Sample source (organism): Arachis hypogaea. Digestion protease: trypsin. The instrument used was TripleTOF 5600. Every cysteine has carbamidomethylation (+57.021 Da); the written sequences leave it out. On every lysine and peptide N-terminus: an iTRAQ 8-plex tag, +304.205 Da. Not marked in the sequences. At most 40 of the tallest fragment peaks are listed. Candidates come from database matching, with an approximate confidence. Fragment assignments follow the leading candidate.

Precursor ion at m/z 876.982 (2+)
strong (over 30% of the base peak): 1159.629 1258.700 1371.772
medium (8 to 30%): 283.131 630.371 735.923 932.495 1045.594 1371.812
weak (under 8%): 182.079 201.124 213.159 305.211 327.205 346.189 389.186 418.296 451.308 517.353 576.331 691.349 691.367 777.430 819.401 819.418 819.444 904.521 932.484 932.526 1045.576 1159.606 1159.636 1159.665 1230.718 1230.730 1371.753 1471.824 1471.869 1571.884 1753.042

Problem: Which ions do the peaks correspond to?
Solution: 182.079 y1, 283.131 y2, 576.331 b2, 691.367 b3, 819.418 b4, 932.495 b5, 1045.594 b6, 1159.636 b7, 1258.700 b8, 1371.772 b9, 735.923 b10²⁺, 1571.884 b11, 691.349 y6-NH3, 777.430 b11-H2O²⁺, 213.159 internal-VL, 305.211 whole tag

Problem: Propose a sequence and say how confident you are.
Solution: RDDQILNVLVTY
Certainty: 0.99